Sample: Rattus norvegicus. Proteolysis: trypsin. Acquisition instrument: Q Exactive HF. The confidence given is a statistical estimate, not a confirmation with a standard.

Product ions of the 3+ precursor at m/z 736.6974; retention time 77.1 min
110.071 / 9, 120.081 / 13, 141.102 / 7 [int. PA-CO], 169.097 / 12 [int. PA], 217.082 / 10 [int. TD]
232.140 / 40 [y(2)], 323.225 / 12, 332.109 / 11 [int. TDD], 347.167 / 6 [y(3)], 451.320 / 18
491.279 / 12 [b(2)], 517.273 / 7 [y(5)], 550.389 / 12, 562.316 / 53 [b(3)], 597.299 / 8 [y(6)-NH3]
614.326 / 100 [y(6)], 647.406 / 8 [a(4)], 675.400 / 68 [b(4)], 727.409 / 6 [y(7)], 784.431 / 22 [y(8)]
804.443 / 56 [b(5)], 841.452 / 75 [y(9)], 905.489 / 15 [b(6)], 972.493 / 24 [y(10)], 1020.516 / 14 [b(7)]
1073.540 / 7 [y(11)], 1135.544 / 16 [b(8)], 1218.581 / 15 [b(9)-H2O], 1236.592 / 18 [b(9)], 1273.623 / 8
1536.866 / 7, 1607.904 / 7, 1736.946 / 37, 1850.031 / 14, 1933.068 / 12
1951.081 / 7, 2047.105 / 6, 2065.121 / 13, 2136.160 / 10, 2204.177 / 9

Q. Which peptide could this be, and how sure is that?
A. (+304.21)-GEAIETDDTMGGIPAVN(+0.98)GR - 0.99

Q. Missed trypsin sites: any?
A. Zero missed sites.

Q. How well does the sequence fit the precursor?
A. Calculated m/z 736.6973 implies an error of +0.1 ppm.

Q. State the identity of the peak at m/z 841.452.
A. Peak at m/z 841.452, assigned y(9): the last 9 residues (GGIPAVNGR), charge 1+.

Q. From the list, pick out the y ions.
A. y2, y3, y5, y6, y7, y8, y9, y10 and y11.